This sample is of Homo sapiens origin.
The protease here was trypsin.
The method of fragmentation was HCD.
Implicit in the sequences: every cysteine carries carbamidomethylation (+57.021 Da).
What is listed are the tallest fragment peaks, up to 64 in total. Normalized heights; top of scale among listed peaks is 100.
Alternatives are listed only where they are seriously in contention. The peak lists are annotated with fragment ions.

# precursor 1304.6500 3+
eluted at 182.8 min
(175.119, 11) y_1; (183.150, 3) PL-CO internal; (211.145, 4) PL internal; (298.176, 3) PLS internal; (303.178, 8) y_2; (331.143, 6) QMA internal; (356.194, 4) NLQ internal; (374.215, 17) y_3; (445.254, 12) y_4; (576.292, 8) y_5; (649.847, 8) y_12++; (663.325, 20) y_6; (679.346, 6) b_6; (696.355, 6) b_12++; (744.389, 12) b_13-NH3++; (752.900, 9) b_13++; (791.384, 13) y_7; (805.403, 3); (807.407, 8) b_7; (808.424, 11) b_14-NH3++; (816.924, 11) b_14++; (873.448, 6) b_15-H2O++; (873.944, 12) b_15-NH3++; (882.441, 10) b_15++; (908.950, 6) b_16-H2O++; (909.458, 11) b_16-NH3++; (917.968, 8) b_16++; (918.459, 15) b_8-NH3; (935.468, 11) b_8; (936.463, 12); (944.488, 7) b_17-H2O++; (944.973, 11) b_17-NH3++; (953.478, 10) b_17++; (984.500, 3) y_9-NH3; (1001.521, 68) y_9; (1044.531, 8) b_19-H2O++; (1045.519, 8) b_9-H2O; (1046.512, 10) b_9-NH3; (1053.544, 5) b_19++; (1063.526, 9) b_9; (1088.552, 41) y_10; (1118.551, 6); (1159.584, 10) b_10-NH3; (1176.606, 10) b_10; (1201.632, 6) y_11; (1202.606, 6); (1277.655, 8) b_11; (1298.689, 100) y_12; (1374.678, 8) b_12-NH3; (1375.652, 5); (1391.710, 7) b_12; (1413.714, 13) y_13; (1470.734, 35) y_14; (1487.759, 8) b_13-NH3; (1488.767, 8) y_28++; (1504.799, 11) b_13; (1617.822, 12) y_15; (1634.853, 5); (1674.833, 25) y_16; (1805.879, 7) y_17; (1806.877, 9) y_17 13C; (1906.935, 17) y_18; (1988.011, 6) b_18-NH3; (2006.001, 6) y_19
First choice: QTIAHQQQQLTNLQMAAVTMGFGDPLSPLQSMAAQR as its M+1 isotope (confidence 90%)
Modifications: none | Monoisotopic mass: 3909.9288 Da | Protein match: Poly(U)-binding-splicing factor PUF60 (PUF60, Q9UHX1) | Residues: 86-121 | Residues whose order the peaks leave open: Q1-Q6, P28-L29